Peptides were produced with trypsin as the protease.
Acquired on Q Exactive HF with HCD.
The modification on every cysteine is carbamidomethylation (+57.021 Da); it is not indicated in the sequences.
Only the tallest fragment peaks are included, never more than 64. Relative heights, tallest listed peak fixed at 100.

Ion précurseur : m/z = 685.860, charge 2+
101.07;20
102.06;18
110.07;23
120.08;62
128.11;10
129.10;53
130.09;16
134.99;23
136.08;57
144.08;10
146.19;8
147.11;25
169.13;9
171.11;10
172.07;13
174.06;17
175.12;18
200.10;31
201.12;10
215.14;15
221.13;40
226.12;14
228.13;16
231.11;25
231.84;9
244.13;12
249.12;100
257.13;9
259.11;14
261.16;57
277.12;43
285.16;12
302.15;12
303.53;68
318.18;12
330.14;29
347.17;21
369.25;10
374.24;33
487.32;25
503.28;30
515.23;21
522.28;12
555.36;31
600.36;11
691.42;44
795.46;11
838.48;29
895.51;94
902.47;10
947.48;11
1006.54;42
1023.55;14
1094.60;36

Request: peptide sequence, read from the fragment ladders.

Taking the precursor at m/z 685.860 with its charge of 2+, we get a neutral mass of 1369.705 Da.

y series, C-terminal residue first, counted from water plus a proton (19.018):
y1 147.11: +128.09 = K
y2 261.16: +114.05 = N
y3 374.24: +113.08 = L/I
y4 487.32: +113.08 = L/I
y6 691.42: +204.10 = a gap (could be F + G, in either order)
y7 838.48: +147.06 = F
y8 895.51: +57.03 = G
y9 1023.55: +128.04 = Q
y10 1094.60: +71.05 = A
Gap from the last y ion to MH+: 276.11 = a gap (could be E + F, in either order)

From these steps alone: [276.11]AQGF[204.10]LLNK. Each L may be isoleucine.

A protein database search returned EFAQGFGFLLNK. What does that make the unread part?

- EF: calculated 276.111, observed 276.11
- GF: calculated 204.090, observed 204.10
Peptide mass: 1369.703 Da (calculated).

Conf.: 99%
Peak labels:
immonium Q	101.07
a1	102.06
immonium F	120.08
y1-H2O	129.10
y1-NH3	130.09
y1	147.11
int. AQ	200.10
int. LN	228.13
y2-NH3	244.13
a2	249.12
int. AQG	257.13
b2-H2O	259.11
y2	261.16
b2	277.12
int. GFL	318.18
b3-H2O	330.14
int. FAQ	347.17
y3	374.24
y4	487.32
b5-H2O	515.23
y6	691.42
y7	838.48
y8	895.51
y9-NH3	1006.54
y9	1023.55
y10	1094.60